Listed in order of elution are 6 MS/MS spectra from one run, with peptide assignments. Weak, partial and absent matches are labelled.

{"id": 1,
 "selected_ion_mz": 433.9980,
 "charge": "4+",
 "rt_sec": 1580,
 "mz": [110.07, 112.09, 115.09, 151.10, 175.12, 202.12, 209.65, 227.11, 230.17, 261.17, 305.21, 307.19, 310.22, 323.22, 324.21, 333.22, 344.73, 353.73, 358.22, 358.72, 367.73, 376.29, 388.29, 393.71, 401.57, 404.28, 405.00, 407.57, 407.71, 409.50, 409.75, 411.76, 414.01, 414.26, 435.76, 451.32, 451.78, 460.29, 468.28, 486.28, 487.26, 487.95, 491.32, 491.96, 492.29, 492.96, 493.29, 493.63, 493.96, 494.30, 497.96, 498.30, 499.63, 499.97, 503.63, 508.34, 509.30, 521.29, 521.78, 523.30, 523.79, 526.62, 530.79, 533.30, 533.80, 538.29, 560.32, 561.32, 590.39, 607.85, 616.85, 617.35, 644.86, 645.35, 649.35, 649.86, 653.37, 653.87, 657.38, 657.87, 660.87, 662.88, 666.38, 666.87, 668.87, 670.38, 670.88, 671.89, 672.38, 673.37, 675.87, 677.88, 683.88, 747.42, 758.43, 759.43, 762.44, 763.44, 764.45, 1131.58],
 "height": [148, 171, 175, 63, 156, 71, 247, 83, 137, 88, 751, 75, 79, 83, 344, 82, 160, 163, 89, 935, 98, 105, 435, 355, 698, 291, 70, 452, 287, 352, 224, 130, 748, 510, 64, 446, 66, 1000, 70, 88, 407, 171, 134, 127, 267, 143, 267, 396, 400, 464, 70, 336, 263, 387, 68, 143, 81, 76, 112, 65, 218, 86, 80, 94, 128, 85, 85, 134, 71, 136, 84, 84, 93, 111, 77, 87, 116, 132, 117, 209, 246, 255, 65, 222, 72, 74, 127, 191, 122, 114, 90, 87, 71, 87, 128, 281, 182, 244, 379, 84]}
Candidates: {"(tmtpro)-VSRS(ph)PGASRK(tmtpro)": 0.90}
Cleavages seen: 6 of 9
Annotated peaks: 451.32 y1+, 411.76 y5++, 460.29 y6++, 307.19 y6+++, 404.28 b1+, 491.32 b2+, 324.21 b3++, 407.71 b4++, 590.39 y2-NH3+, 451.78 y6-NH3++, 358.72 b4-H3PO4++, 435.76 b6-H3PO4++, 376.29 a1+, 409.50 prec-H3PO4++++, 112.09 immonium R-NH3, 305.21 cleaved tag, 409.75 prec-H3PO4++++ isotope

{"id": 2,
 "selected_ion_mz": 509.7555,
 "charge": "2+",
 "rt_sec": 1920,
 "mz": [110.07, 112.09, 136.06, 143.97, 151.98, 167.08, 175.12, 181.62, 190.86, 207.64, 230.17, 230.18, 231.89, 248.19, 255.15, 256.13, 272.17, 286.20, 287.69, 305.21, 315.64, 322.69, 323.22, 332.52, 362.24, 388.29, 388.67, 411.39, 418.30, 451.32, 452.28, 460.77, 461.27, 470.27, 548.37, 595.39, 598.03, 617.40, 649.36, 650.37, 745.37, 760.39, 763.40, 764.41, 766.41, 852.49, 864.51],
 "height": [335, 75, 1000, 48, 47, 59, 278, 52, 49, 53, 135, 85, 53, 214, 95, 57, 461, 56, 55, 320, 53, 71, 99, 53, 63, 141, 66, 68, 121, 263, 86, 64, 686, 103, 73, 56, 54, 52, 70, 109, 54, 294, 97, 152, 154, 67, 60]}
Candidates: unknown

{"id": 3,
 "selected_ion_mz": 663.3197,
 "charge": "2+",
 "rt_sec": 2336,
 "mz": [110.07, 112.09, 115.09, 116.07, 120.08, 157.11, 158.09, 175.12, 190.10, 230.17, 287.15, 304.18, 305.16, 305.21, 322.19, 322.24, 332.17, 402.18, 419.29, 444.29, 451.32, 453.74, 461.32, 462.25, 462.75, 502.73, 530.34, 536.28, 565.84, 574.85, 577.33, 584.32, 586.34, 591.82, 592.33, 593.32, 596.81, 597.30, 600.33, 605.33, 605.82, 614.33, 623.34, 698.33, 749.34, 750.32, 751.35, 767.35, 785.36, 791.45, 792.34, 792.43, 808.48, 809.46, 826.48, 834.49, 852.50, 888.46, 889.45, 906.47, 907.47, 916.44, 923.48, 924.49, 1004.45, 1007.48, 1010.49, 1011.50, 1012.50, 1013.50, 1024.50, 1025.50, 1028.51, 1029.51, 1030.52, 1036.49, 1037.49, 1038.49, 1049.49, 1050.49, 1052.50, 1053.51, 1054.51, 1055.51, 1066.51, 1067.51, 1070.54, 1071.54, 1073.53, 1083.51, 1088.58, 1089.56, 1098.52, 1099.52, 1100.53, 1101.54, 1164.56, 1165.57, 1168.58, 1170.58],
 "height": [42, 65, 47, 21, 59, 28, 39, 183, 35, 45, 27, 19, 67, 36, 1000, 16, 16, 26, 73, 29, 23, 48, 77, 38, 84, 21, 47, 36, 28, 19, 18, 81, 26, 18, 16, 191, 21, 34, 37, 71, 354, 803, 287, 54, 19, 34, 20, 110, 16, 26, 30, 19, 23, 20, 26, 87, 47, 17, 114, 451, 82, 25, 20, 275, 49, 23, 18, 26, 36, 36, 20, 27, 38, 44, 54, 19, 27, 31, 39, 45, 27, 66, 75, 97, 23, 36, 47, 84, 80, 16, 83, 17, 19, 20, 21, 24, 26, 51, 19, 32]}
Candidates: {"(tmtpro)-RS(ph)FNDFR": 0.80, "something else": 0.20}
Annotated peaks: 175.12 y1+, 322.19 y2+, 698.33 y5+, 461.32 b1+, 1004.45 b5+, 502.73 b5++, 157.11 y1-H2O+, 158.09 y1-NH3+, 304.18 y2-H2O+, 305.16 y2-NH3+, 767.35 y6-H3PO4+, 530.34 b2-H3PO4+, 791.45 b4-H3PO4+, 906.47 b5-H3PO4+, 453.74 b5-H3PO4++, 614.33 prec-H3PO4++, 112.09 immonium R-NH3, 120.08 immonium F, 305.21 cleaved tag

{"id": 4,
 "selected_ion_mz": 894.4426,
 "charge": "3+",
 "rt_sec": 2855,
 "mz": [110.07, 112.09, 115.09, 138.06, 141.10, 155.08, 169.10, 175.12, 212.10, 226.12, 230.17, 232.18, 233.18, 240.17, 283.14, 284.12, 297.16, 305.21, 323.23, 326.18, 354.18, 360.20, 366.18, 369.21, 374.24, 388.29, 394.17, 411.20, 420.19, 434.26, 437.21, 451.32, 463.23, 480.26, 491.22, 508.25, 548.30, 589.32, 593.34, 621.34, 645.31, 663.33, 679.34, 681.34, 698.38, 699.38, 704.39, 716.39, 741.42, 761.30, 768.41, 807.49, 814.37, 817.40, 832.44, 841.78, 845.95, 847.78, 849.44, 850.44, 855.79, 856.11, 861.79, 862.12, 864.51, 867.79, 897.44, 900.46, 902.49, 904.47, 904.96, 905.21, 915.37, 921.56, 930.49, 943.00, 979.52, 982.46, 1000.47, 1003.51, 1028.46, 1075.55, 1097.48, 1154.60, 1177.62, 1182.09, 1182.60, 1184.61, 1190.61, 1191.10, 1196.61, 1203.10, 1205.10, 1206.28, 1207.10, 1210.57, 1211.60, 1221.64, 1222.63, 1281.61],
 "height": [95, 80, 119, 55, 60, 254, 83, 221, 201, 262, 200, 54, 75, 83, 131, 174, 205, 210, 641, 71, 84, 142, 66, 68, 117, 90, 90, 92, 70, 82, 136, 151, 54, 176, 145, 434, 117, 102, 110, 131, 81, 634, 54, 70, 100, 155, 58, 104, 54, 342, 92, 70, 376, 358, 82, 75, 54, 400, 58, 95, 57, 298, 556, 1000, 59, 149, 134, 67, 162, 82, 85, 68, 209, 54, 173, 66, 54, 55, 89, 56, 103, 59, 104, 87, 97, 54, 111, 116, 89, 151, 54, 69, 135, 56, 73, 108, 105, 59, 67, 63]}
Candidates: {"(tmtpro)-EQAAAELEEVRRES(ph)PIEGQR": 0.85, "something else": 0.15}
Cleavages seen: 6 of 19
Annotated peaks: 175.12 y1+, 360.20 y3+, 699.38 y6+, 434.26 b1+, 704.39 b4+, 904.47 b6+, 768.41 y7-H3PO4+, 897.44 y8-H3PO4+, 645.31 y10-H2O++, 904.96 y15-H3PO4++, 1075.55 y19-H3PO4++, 943.00 b14-H3PO4++, 861.79 prec-H3PO4+++, 112.09 immonium R-NH3, 305.21 cleaved tag, 862.12 prec-H3PO4+++ isotope

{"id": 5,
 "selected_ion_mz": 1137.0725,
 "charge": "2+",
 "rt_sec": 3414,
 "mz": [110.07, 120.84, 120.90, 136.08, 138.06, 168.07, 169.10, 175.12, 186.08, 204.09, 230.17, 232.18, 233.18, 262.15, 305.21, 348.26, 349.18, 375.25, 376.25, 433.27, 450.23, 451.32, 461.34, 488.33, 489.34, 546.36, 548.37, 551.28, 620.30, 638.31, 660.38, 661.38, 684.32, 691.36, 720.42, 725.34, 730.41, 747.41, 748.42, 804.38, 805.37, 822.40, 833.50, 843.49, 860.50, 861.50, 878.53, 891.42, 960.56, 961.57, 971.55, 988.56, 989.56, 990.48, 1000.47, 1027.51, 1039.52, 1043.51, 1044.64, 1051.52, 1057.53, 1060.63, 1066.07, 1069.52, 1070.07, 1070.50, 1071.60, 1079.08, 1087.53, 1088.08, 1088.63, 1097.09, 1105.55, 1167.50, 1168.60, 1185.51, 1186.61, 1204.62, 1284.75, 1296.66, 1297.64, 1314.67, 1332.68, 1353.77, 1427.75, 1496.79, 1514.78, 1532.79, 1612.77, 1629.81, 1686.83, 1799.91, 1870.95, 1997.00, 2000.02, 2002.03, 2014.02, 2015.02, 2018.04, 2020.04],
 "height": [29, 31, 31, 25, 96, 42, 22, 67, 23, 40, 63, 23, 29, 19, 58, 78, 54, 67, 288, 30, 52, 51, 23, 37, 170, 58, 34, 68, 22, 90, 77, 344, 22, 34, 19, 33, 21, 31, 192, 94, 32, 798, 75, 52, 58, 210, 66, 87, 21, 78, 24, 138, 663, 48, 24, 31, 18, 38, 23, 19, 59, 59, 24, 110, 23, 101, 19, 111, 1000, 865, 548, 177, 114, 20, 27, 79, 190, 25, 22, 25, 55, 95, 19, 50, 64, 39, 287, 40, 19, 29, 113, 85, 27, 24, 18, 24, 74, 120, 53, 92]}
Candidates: not identified

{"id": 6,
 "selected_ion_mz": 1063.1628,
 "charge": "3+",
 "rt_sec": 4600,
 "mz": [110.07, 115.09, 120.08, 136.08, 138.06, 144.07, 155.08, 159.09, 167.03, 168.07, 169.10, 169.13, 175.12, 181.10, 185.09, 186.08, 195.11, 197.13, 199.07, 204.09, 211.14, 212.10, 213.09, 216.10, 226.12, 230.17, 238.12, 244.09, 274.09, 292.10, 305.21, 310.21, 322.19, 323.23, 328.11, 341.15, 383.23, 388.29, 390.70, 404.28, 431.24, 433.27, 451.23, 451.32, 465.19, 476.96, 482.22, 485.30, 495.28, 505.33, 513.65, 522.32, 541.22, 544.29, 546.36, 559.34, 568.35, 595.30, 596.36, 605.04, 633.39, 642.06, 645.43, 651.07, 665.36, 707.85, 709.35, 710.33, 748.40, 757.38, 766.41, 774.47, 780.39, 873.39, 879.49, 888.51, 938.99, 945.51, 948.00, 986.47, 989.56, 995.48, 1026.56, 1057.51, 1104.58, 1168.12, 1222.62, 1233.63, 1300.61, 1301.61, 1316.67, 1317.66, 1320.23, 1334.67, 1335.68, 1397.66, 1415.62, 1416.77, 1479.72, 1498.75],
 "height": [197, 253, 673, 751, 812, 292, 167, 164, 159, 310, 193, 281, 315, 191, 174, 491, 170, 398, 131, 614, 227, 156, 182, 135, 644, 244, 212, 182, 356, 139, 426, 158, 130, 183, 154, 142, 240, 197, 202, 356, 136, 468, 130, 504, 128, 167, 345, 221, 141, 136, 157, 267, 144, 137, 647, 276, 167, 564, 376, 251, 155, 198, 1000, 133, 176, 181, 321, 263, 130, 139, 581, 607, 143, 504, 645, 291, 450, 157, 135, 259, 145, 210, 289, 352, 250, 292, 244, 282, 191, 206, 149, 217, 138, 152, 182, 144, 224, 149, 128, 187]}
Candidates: unknown

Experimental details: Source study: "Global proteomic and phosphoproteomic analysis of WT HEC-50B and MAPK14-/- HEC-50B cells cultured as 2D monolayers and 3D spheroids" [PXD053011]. This sample is of Homo sapiens origin. The digestion used trypsin. Acquisition: HCD on Orbitrap Exploris 480.